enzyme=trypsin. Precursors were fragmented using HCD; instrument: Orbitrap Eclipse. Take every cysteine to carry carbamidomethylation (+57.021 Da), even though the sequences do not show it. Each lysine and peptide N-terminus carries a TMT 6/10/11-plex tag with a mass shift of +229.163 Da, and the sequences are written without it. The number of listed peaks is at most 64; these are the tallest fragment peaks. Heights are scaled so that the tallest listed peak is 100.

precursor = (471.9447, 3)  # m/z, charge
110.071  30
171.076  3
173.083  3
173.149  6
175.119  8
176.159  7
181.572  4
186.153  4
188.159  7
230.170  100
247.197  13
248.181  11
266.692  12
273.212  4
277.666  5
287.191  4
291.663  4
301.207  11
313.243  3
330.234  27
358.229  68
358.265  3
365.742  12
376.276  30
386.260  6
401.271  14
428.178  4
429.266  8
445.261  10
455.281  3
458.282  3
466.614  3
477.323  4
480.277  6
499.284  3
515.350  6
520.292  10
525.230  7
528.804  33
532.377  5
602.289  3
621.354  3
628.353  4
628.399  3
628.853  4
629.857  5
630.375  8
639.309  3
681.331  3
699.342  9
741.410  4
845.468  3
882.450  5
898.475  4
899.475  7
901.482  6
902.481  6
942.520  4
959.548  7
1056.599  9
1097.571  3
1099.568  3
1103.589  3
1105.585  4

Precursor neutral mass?
The calculation (m/z − 1.00728) × 3 returns 1412.812 Da.

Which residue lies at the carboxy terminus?
K (lysine).

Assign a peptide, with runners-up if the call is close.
{"QPPSQDRK": 0.95}

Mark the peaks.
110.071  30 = n/a
171.076  3 = n/a
173.083  3 = n/a
173.149  6 = n/a
175.119  8 = n/a
176.159  7 = n/a
181.572  4 = n/a
186.153  4 = n/a
188.159  7 = n/a
230.170  100 = tag ion
247.197  13 = n/a
248.181  11 = n/a
266.692  12 = y2²⁺
273.212  4 = n/a
277.666  5 = n/a
287.191  4 = n/a
291.663  4 = n/a
301.207  11 = n/a
313.243  3 = n/a
330.234  27 = a1
358.229  68 = b1
358.265  3 = y1-H2O
365.742  12 = n/a
376.276  30 = y1
386.260  6 = n/a
401.271  14 = n/a
428.178  4 = int PSQD
429.266  8 = n/a
445.261  10 = n/a
455.281  3 = b2
458.282  3 = n/a
466.614  3 = n/a
477.323  4 = n/a
480.277  6 = y6²⁺
499.284  3 = n/a
515.350  6 = y2-NH3
520.292  10 = y7-NH3²⁺
525.230  7 = int PPSQD
528.804  33 = y7²⁺
532.377  5 = y2
602.289  3 = n/a
621.354  3 = b4-H2O
628.353  4 = n/a
628.399  3 = n/a
628.853  4 = n/a
629.857  5 = n/a
630.375  8 = y3-NH3
639.309  3 = n/a
681.331  3 = int PPSQDR
699.342  9 = n/a
741.410  4 = n/a
845.468  3 = y5-NH3
882.450  5 = b6
898.475  4 = n/a
899.475  7 = n/a
901.482  6 = n/a
902.481  6 = n/a
942.520  4 = y6-NH3
959.548  7 = y6
1056.599  9 = y7
1097.571  3 = n/a
1099.568  3 = n/a
1103.589  3 = n/a
1105.585  4 = n/a

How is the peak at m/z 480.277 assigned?
The peak at m/z 480.277 is assigned to y6²⁺, which represents the last 6 residues (PSQDRK), charge 2+.